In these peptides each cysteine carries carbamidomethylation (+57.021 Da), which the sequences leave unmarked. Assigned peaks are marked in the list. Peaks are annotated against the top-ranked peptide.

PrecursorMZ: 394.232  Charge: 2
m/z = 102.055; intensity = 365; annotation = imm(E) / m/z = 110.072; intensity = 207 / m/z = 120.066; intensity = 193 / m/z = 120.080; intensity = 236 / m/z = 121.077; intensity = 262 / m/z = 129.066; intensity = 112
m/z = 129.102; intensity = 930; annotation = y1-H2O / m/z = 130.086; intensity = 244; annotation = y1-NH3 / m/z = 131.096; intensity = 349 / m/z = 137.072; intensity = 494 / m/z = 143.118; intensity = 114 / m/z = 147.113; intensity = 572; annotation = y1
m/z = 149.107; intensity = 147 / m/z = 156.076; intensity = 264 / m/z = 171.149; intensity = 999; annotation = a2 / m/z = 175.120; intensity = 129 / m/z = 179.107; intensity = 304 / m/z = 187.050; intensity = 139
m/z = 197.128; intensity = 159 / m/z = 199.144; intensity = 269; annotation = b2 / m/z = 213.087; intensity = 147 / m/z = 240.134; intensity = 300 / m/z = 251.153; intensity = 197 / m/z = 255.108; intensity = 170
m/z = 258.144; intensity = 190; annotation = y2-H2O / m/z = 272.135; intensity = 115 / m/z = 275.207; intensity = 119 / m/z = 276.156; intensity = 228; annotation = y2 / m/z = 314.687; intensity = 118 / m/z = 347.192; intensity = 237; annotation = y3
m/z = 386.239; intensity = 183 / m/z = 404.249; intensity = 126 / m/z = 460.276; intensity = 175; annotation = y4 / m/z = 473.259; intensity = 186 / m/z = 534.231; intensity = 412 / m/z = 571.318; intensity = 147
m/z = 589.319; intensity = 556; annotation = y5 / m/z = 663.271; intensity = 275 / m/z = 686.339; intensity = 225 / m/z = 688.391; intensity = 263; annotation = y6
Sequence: VVEIAEK
ID confidence: almost certain, 99%
Mods: none
Formula: C35H62N8O12
Calculated monoisotopic mass: 786.4487 Da
Explained intensity: 46%
Bond coverage: 6 of 6
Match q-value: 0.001
Residues whose order the peaks leave open: none

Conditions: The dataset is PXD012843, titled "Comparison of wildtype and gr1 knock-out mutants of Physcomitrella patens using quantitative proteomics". The sample is from Physcomitrium patens. The study asks how loss of the plastid/mitochondrial glutathione reductase GR1 affects the moss proteome and redox balance. Wild-type background (redox sensor line) and gr1 knockout protonema were metabolically labelled with 15N and mixed, under low light or after 1 h of high light, with one label swap per light condition. Sample conditions: material: protonema; treatment: low light; mixed genotypes: wild type background (plastid roGFP2 sensor line) and gr1 knockout. The protease here was trypsin. Spectra were recorded on Q Exactive using HCD fragmentation.